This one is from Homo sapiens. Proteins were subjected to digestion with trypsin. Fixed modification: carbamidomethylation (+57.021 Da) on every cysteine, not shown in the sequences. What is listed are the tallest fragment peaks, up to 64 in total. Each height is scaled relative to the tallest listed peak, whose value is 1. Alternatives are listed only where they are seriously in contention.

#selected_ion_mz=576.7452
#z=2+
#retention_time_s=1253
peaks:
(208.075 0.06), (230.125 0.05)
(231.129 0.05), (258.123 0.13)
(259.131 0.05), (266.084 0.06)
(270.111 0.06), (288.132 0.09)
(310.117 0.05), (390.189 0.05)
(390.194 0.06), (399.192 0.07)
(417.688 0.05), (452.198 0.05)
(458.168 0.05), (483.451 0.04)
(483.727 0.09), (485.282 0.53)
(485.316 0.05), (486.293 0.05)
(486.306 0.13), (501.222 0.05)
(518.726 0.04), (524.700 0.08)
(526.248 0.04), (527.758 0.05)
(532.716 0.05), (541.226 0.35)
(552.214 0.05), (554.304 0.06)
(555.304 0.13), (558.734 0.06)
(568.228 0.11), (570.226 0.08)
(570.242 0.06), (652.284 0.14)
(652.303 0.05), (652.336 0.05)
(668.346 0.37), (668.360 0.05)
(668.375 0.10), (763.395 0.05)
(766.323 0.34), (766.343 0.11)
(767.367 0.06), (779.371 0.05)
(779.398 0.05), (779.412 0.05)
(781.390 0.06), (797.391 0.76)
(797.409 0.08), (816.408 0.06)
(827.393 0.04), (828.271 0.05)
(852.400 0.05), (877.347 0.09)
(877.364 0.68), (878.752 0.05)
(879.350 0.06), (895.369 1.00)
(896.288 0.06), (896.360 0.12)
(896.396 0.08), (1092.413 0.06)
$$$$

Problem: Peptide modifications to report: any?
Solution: Yes, the following: phosphorylation on S5.

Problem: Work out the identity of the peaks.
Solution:
  485.282 y4
  652.284 y5 +S[Phospho]
  766.323 y6 +N
  895.369 y7 +E
  541.226 y8++ +W
  258.123 b2 +AW
  554.304 y5-H3PO4
  668.346 y6-H3PO4
  797.391 y7-H3PO4
  532.716 y8-NH3++
  570.226 b5-H3PO4
  230.125 a2
  527.758 parent-H3PO4++
  568.228 parent-NH3++

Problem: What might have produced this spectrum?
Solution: AWENS[Phospho]PNVR (confidence 0.99)

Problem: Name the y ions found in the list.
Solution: y4, y5, y6, y7 and y8.

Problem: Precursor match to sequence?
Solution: -0.2 ppm, based on a calculated m/z of 576.7453.